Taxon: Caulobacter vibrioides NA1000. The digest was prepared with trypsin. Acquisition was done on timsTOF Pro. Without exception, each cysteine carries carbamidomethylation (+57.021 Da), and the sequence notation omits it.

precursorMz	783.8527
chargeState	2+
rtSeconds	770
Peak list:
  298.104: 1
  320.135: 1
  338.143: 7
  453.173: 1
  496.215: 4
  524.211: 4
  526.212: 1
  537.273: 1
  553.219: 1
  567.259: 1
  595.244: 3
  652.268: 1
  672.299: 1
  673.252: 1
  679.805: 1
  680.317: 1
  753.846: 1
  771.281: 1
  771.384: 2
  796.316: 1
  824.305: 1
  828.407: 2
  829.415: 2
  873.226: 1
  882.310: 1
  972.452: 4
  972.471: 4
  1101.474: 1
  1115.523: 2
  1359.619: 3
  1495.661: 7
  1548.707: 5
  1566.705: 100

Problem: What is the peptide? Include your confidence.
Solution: AHEDAAGSGPHAGYAR
ID confidence: confident, 99%

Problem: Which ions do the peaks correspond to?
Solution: 320.14 -> b3-H2O | 338.14 -> b3 | 453.17 -> b4 | 496.22 -> a5 | 524.21 -> b5 | 537.27 -> y5 | 595.24 -> b6 | 652.27 -> b7 | 679.81 -> y14(2+) | 771.38 -> y7 | 796.32 -> b9 | 828.41 -> y8 | 829.42 -> y8 M+1 | 972.47 -> y10 | 1101.47 -> b12 | 1495.66 -> y15 | 1566.71 -> precursor

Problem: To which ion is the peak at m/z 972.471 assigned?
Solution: You are looking at y10 at m/z 972.471, which corresponds to the last 10 residues (GSGPHAGYAR), charge 1+.